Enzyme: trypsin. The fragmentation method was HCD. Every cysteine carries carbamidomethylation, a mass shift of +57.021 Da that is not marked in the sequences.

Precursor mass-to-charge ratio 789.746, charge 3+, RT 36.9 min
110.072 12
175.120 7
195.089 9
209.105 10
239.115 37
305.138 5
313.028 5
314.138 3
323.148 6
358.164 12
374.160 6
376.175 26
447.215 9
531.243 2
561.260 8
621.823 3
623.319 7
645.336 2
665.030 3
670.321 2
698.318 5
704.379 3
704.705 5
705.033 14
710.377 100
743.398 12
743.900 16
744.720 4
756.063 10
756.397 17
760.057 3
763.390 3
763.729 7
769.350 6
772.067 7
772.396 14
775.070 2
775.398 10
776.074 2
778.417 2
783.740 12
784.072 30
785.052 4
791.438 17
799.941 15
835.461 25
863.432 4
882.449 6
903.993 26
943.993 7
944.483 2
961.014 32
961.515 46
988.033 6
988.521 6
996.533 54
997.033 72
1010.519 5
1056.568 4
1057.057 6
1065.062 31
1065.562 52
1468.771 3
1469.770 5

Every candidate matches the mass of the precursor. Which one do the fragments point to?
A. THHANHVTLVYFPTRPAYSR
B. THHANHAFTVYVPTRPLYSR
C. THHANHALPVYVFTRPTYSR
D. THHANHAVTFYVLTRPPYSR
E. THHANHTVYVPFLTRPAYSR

The answer is C, THHANHALPVYVFTRPTYSR. The b and y ion matches total 12 for A, 14 for B, 17 for C, 13 for D and 13 for E.

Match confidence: firm, 99%
Ion assignments: 110.072 H immonium | 175.120 y1 | 209.105 HA internal | 239.115 b2 | 323.148 HAN internal | 358.164 b3-H2O | 376.175 b3 | 447.215 b4 | 561.260 b5 | 623.319 y5 | 645.336 y10++ | 670.321 a6 | 698.318 b6 | 710.377 y18+++ | 743.398 y12++ | 743.900 y12++ 13C | 756.063 y19+++ | 756.397 y19+++ 13C | 769.350 b7 | 783.740 precursor-H2O+++ | 784.072 precursor-NH3+++ | 791.438 y13-NH3++ | 799.941 y13++ | 835.461 y14++ | 863.432 y7-NH3 | 882.449 b8 | 903.993 y15++ | 961.014 y16++ | 961.515 y16++ 13C | 996.533 y17++ | 997.033 y17++ 13C | 1010.519 y8-NH3 | 1065.062 y18++ | 1065.562 y18++ 13C | 1468.771 y12-NH3 | 1469.770 b13-H2O